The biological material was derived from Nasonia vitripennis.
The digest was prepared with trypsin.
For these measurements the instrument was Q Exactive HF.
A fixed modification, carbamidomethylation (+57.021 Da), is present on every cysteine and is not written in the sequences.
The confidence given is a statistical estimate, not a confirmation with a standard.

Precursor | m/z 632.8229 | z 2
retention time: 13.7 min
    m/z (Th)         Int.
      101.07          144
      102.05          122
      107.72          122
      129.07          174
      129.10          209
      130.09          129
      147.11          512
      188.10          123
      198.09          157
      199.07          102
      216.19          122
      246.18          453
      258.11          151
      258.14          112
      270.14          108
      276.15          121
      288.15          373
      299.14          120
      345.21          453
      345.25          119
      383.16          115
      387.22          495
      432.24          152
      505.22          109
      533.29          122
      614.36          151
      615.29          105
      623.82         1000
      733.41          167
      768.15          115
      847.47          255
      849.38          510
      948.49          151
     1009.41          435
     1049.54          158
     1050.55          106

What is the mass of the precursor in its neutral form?
1263.631 Da [(m/z − 1.00728) × 2].

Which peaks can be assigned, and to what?
y1 147.11, y3 345.21, y4 432.24, y5 533.29, y7 733.41, y8 847.47, y9 948.49, y10 1049.54, y1-H2O 129.10, y1-NH3 130.09, b2-H2O 198.09, b2-NH3 199.07, b3-H2O 299.14, a1 101.07, a2 188.10, prec-H2O^2 623.82

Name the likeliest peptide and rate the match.
QSTTNVTTSPTK (99%)

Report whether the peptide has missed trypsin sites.
There are none.

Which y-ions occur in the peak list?
y1, y3, y4, y5, y7, y8, y9 and y10.